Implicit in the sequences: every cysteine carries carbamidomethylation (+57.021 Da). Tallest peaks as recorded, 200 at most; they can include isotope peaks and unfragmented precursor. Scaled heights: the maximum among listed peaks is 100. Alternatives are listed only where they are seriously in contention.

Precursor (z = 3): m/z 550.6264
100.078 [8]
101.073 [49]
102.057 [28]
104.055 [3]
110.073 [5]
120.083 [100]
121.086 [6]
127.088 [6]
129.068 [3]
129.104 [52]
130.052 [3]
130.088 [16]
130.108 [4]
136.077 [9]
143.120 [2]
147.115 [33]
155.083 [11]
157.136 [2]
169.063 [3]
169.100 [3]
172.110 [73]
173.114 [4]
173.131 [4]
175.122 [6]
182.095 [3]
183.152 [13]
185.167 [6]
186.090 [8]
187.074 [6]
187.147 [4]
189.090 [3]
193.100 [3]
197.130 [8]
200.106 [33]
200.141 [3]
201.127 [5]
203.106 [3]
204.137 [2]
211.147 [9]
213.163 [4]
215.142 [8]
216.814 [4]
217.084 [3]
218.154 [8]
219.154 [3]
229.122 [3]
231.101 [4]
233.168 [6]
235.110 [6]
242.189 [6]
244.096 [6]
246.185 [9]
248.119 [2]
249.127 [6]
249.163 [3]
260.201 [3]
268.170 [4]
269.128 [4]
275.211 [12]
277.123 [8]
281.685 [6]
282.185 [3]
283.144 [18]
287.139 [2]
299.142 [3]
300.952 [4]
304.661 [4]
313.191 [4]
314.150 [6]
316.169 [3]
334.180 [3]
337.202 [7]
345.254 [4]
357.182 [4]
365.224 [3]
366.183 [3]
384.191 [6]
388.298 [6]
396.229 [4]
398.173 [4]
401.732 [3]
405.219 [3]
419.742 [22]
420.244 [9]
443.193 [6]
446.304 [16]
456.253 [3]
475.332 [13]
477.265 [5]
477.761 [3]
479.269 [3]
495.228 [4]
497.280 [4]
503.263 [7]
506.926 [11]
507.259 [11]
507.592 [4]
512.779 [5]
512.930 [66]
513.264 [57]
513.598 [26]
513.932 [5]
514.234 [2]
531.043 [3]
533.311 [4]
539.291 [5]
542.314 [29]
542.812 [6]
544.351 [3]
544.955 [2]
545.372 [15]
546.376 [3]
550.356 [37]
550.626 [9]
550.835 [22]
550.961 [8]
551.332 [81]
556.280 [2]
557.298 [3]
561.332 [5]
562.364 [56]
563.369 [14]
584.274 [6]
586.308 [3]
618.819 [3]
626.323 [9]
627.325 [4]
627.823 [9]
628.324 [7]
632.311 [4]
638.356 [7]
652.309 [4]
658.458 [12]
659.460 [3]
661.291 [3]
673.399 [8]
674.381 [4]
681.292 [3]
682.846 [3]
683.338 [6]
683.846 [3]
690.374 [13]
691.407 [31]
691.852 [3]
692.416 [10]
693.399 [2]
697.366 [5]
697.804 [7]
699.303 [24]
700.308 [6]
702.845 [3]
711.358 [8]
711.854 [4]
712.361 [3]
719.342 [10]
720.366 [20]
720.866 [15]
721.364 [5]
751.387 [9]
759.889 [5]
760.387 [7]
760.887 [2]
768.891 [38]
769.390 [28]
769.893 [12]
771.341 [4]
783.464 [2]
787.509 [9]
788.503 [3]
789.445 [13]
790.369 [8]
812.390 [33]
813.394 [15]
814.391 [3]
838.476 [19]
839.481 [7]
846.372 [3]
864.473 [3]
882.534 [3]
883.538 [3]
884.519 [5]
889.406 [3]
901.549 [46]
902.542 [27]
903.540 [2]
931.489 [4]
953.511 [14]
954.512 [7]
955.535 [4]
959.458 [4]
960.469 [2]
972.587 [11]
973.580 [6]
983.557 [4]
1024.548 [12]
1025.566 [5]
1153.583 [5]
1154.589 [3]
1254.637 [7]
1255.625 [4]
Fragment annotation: 101.073 imm. Q | 102.057 imm. E | 120.083 imm. F | 121.086 imm. F iso1 | 129.104 y1-H2O | 130.088 y1-NH3 | 130.108 y1-H2O iso1 | 147.115 y1 | 183.152 a2 | 211.147 b2 | 268.170 b3 | 269.128 int(GQT-H2O) | 275.211 y2 | 281.685 y5^2 | 282.185 y5^2 iso1 | 283.144 int(PGQ) | 287.139 int(GQT) | 337.202 y6-H2O^2 | 384.191 int(PGQT) | 388.298 y3 | 396.229 b4 | 419.742 y7^2 | 420.244 y7^2 iso1 | 475.332 y4 | 479.269 b5-H2O | 497.280 b5 | 512.779 y9^2 | 512.930 y14^3 | 513.264 y14^3 iso1 | 513.598 y14^3 iso2 | 513.932 y14^3 iso3 | 544.351 y5-H2O | 544.955 precursor-NH3^3 | 550.626 precursor^3 | 550.961 precursor^3 iso1 | 562.364 y5 | 563.369 y5 iso1 | 584.274 int(PGQTEA) | 618.819 y11-H2O^2 | 626.323 b6 | 627.325 b6 iso1 | 627.823 y11^2 | 628.324 y11^2 iso1 | 673.399 y6-H2O | 674.381 y6-NH3 | 682.846 y12-H2O^2 | 683.338 y12-NH3^2 | 683.846 y12-NH3^2 iso1 | 691.407 y6 | 691.852 y12^2 | 692.416 y6 iso1 | 697.366 b7 | 711.358 y13-H2O^2 | 711.854 y13-H2O^2 iso1 | 712.361 y13-H2O^2 iso2 | 720.366 y13^2 | 720.866 y13^2 iso1 | 721.364 y13^2 iso2 | 759.889 y14-H2O^2 | 760.387 y14-H2O^2 iso1 | 760.887 y14-H2O^2 iso2 | 768.891 y14^2 | 769.390 y14^2 iso1 | 769.893 y14^2 iso2 | 812.390 b8 | 813.394 b8 iso1 | 814.391 b8 iso2 | 838.476 y7 | 839.481 y7 iso1 | 953.511 y8 | 954.512 y8 iso1 | 959.458 b9 | 960.469 b9 iso1 | 1024.548 y9 | 1153.583 y10 | 1154.589 y10 iso1 | 1254.637 y11
Proposed sequence: LPGQTEADFESSLKK (confidence 0.99)
Bonds covered: 14 of 14
Source protein: Heme chaperone HemW (hemW, A0AAW9JR88)
Species: Carnobacterium maltaromaticum
Residues the ladder does not order: none
Probable co-eluting peptide: QAIVEDVTVK [z=2] - 200.106 b2 | 246.185 y2 | 313.191 b3 | 446.304 y4 | 561.332 y5 | 690.374 y6 | 789.445 y7

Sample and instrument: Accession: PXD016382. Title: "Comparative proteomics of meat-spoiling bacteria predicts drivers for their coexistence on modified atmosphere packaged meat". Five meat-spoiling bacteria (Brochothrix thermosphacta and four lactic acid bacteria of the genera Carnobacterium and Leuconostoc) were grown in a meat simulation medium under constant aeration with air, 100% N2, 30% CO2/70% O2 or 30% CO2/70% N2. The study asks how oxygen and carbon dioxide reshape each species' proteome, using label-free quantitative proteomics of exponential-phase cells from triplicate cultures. Recorded for this sample: material: bacterial cells; medium: meat simulation medium; time: exponential growth phase. Protease: trypsin. Fragmentation was carried out by HCD, with Q Exactive HF-X as the instrument.